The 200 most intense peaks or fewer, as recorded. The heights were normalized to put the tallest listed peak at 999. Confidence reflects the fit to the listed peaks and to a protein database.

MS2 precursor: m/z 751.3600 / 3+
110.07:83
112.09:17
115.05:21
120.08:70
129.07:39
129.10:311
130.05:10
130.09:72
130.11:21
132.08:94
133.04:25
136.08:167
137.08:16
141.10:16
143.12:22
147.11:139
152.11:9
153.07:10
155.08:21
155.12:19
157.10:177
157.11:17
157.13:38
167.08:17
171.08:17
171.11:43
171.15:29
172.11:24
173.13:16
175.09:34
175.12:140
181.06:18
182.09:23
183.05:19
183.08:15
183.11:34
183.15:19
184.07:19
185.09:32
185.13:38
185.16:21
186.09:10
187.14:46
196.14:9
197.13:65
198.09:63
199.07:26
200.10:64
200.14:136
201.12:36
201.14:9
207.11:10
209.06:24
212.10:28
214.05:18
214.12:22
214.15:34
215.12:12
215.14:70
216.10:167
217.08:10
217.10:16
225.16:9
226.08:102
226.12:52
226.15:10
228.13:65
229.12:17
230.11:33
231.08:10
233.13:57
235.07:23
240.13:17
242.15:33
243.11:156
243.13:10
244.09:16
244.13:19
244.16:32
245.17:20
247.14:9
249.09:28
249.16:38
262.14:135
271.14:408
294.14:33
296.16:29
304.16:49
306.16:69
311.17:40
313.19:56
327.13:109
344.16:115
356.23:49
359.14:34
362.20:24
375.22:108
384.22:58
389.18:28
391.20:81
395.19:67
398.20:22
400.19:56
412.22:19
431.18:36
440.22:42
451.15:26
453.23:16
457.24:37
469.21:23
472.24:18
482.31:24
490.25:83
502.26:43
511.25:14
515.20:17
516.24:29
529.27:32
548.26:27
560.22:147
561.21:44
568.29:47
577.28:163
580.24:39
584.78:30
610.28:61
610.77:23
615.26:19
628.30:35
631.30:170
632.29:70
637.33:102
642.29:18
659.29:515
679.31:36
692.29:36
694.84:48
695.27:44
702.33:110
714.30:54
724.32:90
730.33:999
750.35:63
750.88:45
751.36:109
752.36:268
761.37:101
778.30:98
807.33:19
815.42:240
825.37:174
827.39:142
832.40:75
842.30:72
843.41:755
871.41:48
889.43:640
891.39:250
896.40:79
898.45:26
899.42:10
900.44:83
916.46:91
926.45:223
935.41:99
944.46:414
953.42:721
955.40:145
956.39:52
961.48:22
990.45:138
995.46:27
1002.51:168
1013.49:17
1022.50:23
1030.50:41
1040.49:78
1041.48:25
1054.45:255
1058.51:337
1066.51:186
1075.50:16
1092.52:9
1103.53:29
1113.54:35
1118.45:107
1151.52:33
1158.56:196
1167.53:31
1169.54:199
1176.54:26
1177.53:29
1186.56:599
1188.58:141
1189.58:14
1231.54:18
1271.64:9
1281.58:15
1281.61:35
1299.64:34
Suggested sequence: RNEC(cam)VALTNQIGATM(ox)SDLDK
How sure: 99%
Molecular formula: C90H154N28O35S2; Matched intensity: 62%; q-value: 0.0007; Order not shown by the fragments: R1-E3
Marked peaks: 730.33 b6+ | 843.41 b7+ | 953.42 y9+ | 889.43 y9-CH4SO+ | 1186.56 b10+ | 659.29 b5+ | 944.46 b8+ | 1058.51 b9+ | 129.10 y1-H2O+ | 815.42 a7+ | 926.45 b8-H2O+ | 1169.54 b10-NH3+ | 1158.56 a10+ | 1066.51 y10+ | 825.37 y7+ | 631.30 a5+ | 1002.51 y10-CH4SO+ | 216.10 int(TN) | 577.28 y5+ | 243.11 int(NQ) | 560.22 b4+ | 147.11 y1+ | 262.14 y2+ | 344.16 int(TNQ) | 702.33 a6+ | 751.36 parent+++ | 375.22 y3+ | 226.08 int(NE-H2O) | 761.37 y7-CH4SO+ | 935.41 y9-H2O+ | 916.46 a8+ | 724.32 y6+ | 490.25 y4+ | 896.40 y8+ | 1040.49 b9-H2O+ | 832.40 y8-CH4SO+ | 130.09 y1-NH3+ | 215.14 int(LT) | 197.13 int(LT-H2O) | 198.09 int(TN-H2O) | 400.19 b3+ | 187.14 int(LT-CO) | 171.11 int(VA) | 1030.50 a9+ | 129.07 int(GA) | 157.13 int(AL-CO) | 185.13 int(AL) | 457.24 int(LTNQ) | 201.12 int(DL-CO) | 214.15 int(QI-CO) | 1299.64 b11+ | 230.11 int(GAT) | 242.15 int(QI) | 584.78 b10-H2O++ | 1177.53 y11-NH3+ | 212.10 int(GAT-H2O) | 249.09 int(TM(ox)) | 451.15 int(TM(ox)SD) | 1041.48 b9-NH3+ | 133.04 immonium C(cam) | 235.07 int(M(ox)S) | 143.12 int(VA-CO) | 130.11 y1-H2O+ iso1 | 244.13 y2-H2O+ | 472.24 y4-H2O+ | 112.09 immonium R-NH3 | 229.12 int(DL) | 217.10 int(TN) iso1 | 244.09 int(NE) | 231.08 int(TM(ox)-H2O)

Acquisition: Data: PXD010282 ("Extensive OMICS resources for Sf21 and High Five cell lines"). The study's record names Spodoptera frugiperda and Trichoplusia ni. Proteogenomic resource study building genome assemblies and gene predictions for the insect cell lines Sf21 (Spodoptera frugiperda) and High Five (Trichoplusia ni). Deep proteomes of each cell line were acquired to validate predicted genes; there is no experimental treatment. Sample conditions: strain: Sf21; material: cells; extract: tryptic peptides, high pH reversed-phase prefractionated; method: MaxQuant Andromeda peak list, HCD FTMS. Cleavage enzyme: trypsin. Multiply charged fragments may be listed at their singly charged m/z, since the data were charge-deconvoluted.